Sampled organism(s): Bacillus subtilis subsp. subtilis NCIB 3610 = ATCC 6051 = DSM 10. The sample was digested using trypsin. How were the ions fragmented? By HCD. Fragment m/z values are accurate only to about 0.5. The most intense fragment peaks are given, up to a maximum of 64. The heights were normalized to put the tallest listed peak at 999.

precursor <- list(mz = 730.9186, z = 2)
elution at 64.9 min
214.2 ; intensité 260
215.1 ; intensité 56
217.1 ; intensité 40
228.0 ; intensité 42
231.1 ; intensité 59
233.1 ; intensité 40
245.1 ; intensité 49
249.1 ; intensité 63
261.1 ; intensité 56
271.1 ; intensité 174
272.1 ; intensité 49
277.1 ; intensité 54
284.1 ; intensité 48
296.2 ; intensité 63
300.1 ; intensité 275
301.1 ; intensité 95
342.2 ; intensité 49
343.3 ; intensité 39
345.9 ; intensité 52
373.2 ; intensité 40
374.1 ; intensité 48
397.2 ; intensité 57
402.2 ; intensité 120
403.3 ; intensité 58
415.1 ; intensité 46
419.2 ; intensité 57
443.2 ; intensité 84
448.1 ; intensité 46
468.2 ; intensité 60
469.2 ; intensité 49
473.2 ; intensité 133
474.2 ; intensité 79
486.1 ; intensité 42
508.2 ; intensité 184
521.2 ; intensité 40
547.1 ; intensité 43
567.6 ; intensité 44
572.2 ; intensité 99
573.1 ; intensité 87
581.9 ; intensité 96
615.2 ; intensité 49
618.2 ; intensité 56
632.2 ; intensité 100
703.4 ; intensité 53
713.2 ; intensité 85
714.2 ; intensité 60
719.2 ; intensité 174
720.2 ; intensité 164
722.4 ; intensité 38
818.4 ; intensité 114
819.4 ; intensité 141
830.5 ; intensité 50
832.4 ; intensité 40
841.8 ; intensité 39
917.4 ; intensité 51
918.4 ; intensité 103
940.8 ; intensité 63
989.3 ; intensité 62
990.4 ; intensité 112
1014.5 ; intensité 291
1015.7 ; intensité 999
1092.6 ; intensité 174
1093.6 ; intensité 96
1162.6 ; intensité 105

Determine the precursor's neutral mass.
It comes to 1459.823 Da, via (m/z − 1.00728) × 2.

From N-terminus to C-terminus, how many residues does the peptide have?
14 residues.

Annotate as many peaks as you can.
402.2 (y(4)), 473.2 (y(5)), 572.2 (y(6)), 719.2 (y(7)), 818.4 (y(8)), 917.4 (y(9)), 1014.5 (y(10)), 508.2 (y(10) 2+), 300.1 (b(3)), 419.2 (a(4)), 615.2 (a(6))

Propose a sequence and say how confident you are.
GLEFPVVFVAGLGR 0.99

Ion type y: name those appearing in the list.
y4, y5, y6, y7, y8, y9 and y10.

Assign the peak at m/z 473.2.
Ion: y(5). m/z: 473.2. Corresponds to the last 5 residues (AGLGR), charge 1+.

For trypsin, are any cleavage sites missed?
No missed sites.

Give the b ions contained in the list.
b3.